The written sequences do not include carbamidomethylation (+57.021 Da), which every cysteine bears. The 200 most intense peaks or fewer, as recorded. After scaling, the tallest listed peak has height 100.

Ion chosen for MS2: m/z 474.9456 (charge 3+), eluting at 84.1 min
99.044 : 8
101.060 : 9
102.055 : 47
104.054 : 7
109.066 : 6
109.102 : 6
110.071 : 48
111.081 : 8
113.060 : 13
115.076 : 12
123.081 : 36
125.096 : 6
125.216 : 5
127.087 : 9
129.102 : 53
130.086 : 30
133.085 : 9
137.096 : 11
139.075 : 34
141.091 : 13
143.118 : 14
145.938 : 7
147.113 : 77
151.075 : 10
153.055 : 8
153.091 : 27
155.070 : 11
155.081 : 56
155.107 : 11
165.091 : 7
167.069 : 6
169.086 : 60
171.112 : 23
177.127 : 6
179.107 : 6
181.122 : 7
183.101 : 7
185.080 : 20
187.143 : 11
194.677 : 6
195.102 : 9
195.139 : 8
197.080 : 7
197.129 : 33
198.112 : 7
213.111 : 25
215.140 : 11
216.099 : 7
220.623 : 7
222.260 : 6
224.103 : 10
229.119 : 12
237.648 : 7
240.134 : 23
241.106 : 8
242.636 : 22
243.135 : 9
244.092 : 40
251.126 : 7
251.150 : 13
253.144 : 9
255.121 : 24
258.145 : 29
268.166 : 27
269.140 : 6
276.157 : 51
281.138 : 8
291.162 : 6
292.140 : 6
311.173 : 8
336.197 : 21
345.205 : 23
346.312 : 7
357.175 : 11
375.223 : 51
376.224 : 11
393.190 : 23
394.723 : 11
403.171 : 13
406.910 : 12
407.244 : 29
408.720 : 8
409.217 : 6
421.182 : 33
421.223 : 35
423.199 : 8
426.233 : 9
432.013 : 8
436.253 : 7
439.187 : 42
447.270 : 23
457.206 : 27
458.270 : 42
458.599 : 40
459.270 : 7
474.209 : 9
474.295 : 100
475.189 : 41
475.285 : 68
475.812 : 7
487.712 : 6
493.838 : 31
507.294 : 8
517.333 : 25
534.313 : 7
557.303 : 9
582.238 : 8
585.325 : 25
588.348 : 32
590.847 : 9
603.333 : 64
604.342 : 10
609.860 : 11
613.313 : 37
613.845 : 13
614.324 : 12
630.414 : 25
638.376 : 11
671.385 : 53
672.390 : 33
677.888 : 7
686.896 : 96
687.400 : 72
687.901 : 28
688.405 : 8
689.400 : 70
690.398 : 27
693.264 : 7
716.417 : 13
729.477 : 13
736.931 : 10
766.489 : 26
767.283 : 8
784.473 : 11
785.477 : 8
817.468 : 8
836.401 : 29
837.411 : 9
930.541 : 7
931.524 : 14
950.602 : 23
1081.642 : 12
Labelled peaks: 147.113: y1 | 276.157: y2 | 375.223: y3 | 237.648: y4++ | 603.333: y5 | 716.417: y6 | 817.468: y7 | 930.541: y8 | 534.313: y9++ | 590.847: y10++ | 129.102: y1-H2O | 130.086: y1-NH3 | 258.145: y2-H2O | 179.107: y3-H2O++ | 585.325: y5-H2O | 638.376: y11-H2O++ | 588.348: b5-H2O | 689.400: b6-H2O | 345.205: b6-H2O++ | 931.524: b8-H2O | 102.055: a1 | 215.140: a2 | 110.071: imm(H) | 376.224: y3 isotope | 690.398: b6-H2O isotope
Possible sequences:
1) ELLHLTLEVVEK (prob. 99%)
PTMs: none; Chemical formula: C65H111N15O20; Mass error: +1.4 ppm; Share of listed intensity explained: 26%; From protein: Enhancer of polycomb homolog 2 (EPC2, Q52LR7); Organism: Homo sapiens; Measured neutral mass: 1421.815 Da; Residues the ladder does not order: E1-L2

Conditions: Biological source: Homo sapiens. Digestion of the proteins employed trypsin. Fragment ions were generated by HCD.